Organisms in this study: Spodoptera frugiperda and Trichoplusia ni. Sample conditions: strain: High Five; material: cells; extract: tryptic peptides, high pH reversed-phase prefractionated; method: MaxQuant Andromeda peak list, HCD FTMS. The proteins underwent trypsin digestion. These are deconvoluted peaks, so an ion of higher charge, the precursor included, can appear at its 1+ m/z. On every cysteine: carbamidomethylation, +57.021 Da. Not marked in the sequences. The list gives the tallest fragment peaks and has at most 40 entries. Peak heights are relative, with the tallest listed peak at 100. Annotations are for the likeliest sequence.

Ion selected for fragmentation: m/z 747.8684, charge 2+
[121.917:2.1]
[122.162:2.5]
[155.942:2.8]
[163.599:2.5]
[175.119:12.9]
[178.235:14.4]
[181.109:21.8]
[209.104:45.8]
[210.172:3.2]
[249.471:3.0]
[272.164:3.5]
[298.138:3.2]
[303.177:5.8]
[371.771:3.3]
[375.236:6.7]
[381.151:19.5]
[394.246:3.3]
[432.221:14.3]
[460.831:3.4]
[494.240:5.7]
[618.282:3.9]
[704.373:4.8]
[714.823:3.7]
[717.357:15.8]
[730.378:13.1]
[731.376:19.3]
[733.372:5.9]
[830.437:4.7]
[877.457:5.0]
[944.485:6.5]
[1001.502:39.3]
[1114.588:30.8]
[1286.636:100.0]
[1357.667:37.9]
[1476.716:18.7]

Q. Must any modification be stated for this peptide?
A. None.

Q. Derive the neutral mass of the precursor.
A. Multiplying (m/z − 1.00728) by 2 gives a neutral mass of 1493.722 Da.

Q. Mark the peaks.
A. 175.119: y1 | 181.109: a2 | 209.104: b2 | 303.177: y3 | 381.151: b4 | 432.221: y4 | 494.240: b5 | 618.282: y6 | 717.357: y7 | 830.437: y8 | 877.457: b9 | 944.485: y9 | 1001.502: y10 | 1114.588: y11 | 1286.636: y13 | 1357.667: y14

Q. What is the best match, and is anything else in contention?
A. HAGDLGNIVADEAGR
Match probability: 0.99
Also possible: none

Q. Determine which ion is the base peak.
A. m/z 1286.636 is y13: the last 13 residues (GDLGNIVADEAGR), charge 1+.

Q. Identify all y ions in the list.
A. y1, y3, y4, y6, y7, y8, y9, y10, y11, y13 and y14.

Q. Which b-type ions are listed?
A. b2, b4, b5 and b9.

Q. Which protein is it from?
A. Extracellular superoxide dismutase [Cu-Zn] (LOC113509055, A0A7E5X4I1, Trichoplusia ni), residues 159 to 173.